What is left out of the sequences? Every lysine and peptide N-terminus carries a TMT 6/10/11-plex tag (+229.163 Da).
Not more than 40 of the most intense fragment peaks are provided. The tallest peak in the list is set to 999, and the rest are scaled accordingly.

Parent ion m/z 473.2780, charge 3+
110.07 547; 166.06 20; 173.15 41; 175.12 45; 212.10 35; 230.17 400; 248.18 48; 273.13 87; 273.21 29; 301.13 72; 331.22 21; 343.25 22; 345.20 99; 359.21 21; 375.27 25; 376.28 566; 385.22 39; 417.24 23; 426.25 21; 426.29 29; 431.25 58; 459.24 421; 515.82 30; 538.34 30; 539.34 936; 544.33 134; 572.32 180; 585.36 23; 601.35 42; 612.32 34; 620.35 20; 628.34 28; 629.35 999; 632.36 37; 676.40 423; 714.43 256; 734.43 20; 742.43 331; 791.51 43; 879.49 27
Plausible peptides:
* DNLGIHYK, probability 99%
Mods: only the fixed ones
Molecular formula: C59[13C]8H106N14[15N]2O17
Theoretical neutral mass: 1416.8131 Da
Error: -0.7 ppm
Intensity explained: 90%
Protein match: A-kinase anchoring protein 9 (AKAP9, A0A8C0T9C7)
Position in protein: 647-654
Organism: Canis lupus
Order not shown by the fragments: none
Interpreted peaks:
imm H: 110.07
cleaved tag: 230.17
internal-HY-CO: 273.13
internal-HY: 301.13
b1: 345.20
y1: 376.28
a2: 431.25
b2: 459.24
y2: 539.34
a3: 544.33
b3: 572.32
a4: 601.35
b4-NH3: 612.32
b4: 629.35
y3: 676.40
a5: 714.43
b5: 742.43
b6: 879.49

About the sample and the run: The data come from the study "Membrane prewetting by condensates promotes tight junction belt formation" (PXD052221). Sampled organism(s): Canis lupus familiaris. Protease: trypsin. Measured on Orbitrap Fusion Lumos.